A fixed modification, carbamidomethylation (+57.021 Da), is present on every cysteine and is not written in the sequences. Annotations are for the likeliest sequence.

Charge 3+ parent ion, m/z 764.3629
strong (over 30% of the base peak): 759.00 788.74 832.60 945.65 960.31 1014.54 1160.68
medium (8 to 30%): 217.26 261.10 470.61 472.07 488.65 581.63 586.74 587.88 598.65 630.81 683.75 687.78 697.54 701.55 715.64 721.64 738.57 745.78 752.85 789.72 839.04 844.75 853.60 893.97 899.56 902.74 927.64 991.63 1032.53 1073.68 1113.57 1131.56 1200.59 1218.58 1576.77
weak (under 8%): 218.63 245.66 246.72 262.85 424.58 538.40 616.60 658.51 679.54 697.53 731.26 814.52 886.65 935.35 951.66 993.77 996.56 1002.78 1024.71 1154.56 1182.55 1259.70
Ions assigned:
217.26	a2
616.60	b5
630.81	y10++
697.54	b6-H2O
701.55	y5
721.64	b13-H2O++ or y18+++
745.78	y12++
788.74	y13++
814.52	y6-H2O
832.60	y6
844.75	b15-H2O++
853.60	b15++
899.56	b8-H2O
902.74	y15++
927.64	y7-H2O
935.35	b16++
945.65	y7
960.31	y16++
1014.54	b9-H2O
1032.53	b9
1073.68	y8
1131.56	b10
1160.68	y9
1218.58	b11
1259.70	y10
1576.77	y13
Top hit: EDKDQVSDDVSKLMDYYLK 0.99
Share of listed intensity explained: 50%
Backbone bonds with an ion: 13 of 18
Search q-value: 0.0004
From protein: Secretogranin-2 (SCG2, A0A6J0TRH9)
Location: 303-321
Organism: Pogona vitticeps
Measured neutral mass: 2290.067 Da
Order taken from the database: E1-K3, Y17-K19

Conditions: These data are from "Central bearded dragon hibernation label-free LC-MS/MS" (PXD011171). Organism of origin: Pogona vitticeps. The peptides result from digestion with trypsin. MS/MS acquired on Orbitrap Fusion Lumos. Fragments were measured at unit resolution, so match them within 0.5 m/z.